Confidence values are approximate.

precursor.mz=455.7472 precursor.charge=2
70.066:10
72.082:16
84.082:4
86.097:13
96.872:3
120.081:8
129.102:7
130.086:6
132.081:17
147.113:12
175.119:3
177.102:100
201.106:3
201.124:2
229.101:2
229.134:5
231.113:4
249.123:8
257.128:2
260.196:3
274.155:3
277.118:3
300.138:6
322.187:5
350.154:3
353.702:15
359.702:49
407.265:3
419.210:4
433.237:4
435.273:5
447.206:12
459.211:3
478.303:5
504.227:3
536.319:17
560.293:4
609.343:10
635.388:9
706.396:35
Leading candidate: [Carbamidomethyl]-FPMAFIK
Est. probability: 0.90
Monoisotopic mass: 909.4782 Da; Error: +1.8 ppm; Bond coverage: 6 of 6; Order taken from the database: none
Matched peaks:
70.066:10 (imm P)
72.082:16 (?)
84.082:4 (imm K-NH3)
86.097:13 (imm L/I)
96.872:3 (?)
120.081:8 (imm F)
129.102:7 (y1-H2O)
130.086:6 (y1-NH3)
132.081:17 (?)
147.113:12 (y1)
175.119:3 (?)
177.102:100 (a1)
201.106:3 (int PM-CO)
201.124:2 (?)
229.101:2 (int PM)
229.134:5 (?)
231.113:4 (?)
249.123:8 (?)
257.128:2 (?)
260.196:3 (y2)
274.155:3 (a2)
277.118:3 (?)
300.138:6 (int PMA)
322.187:5 (?)
350.154:3 (int MAF)
353.702:15 (y6 2+)
359.702:49 (?)
407.265:3 (y3)
419.210:4 (?)
433.237:4 (?)
435.273:5 (?)
447.206:12 (int PMAF)
459.211:3 (?)
478.303:5 (y4)
504.227:3 (b4)
536.319:17 (?)
560.293:4 (int PMAFI)
609.343:10 (y5)
635.388:9 (?)
706.396:35 (y6)

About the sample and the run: Sample details: organism: Synechococcus; treatment: cyanophage infection. Proteins were proteolysed with trypsin. Spectra from Q Exactive, fragmentation method HCD.